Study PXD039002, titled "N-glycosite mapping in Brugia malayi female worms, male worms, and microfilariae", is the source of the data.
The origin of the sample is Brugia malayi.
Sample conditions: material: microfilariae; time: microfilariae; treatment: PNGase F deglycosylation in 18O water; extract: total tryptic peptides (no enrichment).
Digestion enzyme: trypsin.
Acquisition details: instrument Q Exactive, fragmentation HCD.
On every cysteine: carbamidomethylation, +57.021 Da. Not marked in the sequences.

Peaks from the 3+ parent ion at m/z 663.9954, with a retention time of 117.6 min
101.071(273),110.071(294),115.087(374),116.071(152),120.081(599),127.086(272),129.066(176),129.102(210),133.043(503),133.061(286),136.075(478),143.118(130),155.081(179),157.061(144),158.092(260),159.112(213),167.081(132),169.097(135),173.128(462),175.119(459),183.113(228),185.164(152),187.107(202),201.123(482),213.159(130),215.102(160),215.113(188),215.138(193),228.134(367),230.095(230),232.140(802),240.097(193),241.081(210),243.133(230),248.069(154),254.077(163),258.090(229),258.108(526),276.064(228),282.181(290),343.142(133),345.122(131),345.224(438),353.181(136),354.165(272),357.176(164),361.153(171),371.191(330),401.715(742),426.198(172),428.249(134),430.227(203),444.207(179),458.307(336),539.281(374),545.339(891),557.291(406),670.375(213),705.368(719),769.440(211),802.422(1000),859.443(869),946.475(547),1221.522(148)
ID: LSVQELVDCSGPCSLLGR
Estimated confidence: 0.99
Could also be: none
Chemical formula: C82H140N24O29S2; Theoretical neutral mass: 1988.9659 Da; Error: -0.8 ppm; Share of listed intensity explained: 81%; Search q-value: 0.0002; Protein: Cahepsin L-like non-peptiedase homolog (Q75PZ6); Residues: 187-204; Taxon: Brugia malayi; Neutral mass: 1988.964 Da; Residues whose order the peaks leave open: L1-S2, V3-Q4, D8-C9
Ion assignments:
mz,ion
175.119,y1 +R
232.140,y2 +G
345.224,y3 +L
458.307,y4 +L
545.339,y5 +S
705.368,y6 +C
802.422,y7 +P
401.715,y7^2
859.443,y8 +G
430.227,y8^2
946.475,y9 +S
1221.522,y11 +DC
201.123,b2 +LS
428.249,b4 +VQ
557.291,b5 +E
670.375,b6 +L
769.440,b7 +V
158.092,y1-NH3
215.113,y2-NH3
183.113,b2-H2O
282.181,b3-H2O
539.281,b5-H2O
173.128,a2
127.086,int(GP-CO)
155.081,int(GP)
159.112,int(SV-CO)
169.097,int(SV-H2O)
185.164,int(LV-CO)
187.107,int(SV)
213.159,int(LV)
215.102,int(VD)
215.138,int(EL-CO)
228.134,int(VQ)
230.095,int(PC-CO)
240.097,int(QE-H2O)
243.133,int(EL)
248.069,int(CS)
258.090,int(PC)
258.108,int(QE)
276.064,int(DC)
343.142,int(CSL-H2O)
345.122,int(PCS)
353.181,int(QEL-H2O)
357.176,int(VQE)
361.153,int(CSL)
371.191,int(QEL)
444.207,int(SVQE)
101.071,Q immonium
133.043,C(cam) immonium